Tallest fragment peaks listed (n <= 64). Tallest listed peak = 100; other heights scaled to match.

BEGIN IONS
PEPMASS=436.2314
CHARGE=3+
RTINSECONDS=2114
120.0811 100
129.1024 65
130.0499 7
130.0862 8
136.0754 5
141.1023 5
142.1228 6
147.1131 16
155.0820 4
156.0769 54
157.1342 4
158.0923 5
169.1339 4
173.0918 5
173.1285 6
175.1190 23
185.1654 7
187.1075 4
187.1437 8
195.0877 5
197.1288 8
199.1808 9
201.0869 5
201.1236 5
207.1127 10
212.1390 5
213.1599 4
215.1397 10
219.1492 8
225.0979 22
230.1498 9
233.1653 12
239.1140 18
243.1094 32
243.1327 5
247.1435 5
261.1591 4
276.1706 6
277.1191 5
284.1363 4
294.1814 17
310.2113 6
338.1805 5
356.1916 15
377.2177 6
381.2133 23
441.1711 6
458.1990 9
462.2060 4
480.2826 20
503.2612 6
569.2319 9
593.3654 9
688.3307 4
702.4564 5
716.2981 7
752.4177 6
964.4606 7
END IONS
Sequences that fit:
* ITKFENAFLSH (confidence 99%)
PTMs: none
Molecular formula: C61H91N15O17
Monoisotopic mass: 1305.6717 Da
Explained intensity: 40%
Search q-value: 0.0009
From protein: ATP synthase F(1) complex subunit alpha, mitochondrial (Atp5f1a, Q03265)
Protein positions: 504-514
Species: Mus musculus
Termini: one end was not made by the enzyme
Labelled peaks: 156.0769 [y1], 243.1094 [y2], 356.1916 [y3], 503.2612 [y4], 964.4606 [y8], 215.1397 [b2], 225.0979 [y2-H2O], 338.1805 [y3-H2O], 243.1327 [y4-H2O^2], 197.1288 [b2-H2O], 187.1437 [a2], 377.2177 [internal TKF], 120.0811 [imm F]

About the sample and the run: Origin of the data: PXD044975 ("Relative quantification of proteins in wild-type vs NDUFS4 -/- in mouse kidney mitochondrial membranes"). Species of origin: Mus musculus. Experimental condition: material: kidney mitochondrial membranes; genotype: Ndufs4 knockout (-/-); health: Leigh syndrome model; time: age 4-5 weeks. enzyme=trypsin. The instrument in this experiment was Q Exactive HF; ions were fragmented by HCD.